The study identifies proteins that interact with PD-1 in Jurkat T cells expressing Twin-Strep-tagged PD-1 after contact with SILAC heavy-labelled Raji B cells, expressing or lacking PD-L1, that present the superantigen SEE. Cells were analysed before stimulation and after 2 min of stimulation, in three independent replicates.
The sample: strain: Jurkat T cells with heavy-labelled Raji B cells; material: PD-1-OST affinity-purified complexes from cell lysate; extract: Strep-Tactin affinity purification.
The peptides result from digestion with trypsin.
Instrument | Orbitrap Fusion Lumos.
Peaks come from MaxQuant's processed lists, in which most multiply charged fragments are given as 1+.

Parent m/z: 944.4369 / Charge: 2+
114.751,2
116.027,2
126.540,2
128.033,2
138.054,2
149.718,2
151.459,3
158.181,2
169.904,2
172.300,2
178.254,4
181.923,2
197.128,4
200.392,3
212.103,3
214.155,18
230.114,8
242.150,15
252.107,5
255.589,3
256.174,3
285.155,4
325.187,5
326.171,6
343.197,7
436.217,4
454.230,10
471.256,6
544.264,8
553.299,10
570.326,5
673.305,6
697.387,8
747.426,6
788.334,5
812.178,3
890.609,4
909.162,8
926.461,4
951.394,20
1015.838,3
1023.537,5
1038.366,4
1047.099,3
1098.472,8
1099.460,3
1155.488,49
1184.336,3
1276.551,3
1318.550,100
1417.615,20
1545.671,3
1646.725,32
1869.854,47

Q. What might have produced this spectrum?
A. QITQVYGFYDEC(cam)QTK(+8)
Confidence: very strong

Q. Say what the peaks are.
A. 256.174 = y2, 544.264 = y4, 673.305 = y5, 788.334 = y6, 951.394 = y7, 1098.472 = y8, 1155.488 = y9, 1318.550 = y10, 1417.615 = y11, 1545.671 = y12, 1646.725 = y13, 242.150 = b2, 343.197 = b3, 471.256 = b4, 570.326 = b5, 325.187 = b3-H2O, 326.171 = b3-NH3, 454.230 = b4-NH3, 553.299 = b5-NH3, 214.155 = a2, 212.103 = internal TQ-H2O, 230.114 = internal TQ

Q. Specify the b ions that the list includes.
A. b2, b3, b4 and b5.

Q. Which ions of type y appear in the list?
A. y2, y4, y5, y6, y7, y8, y9, y10, y11, y12 and y13.

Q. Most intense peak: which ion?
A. m/z: 1318.550 | Ion: y10 | Description: the last 10 residues (YGFYDECQTK), charge 1+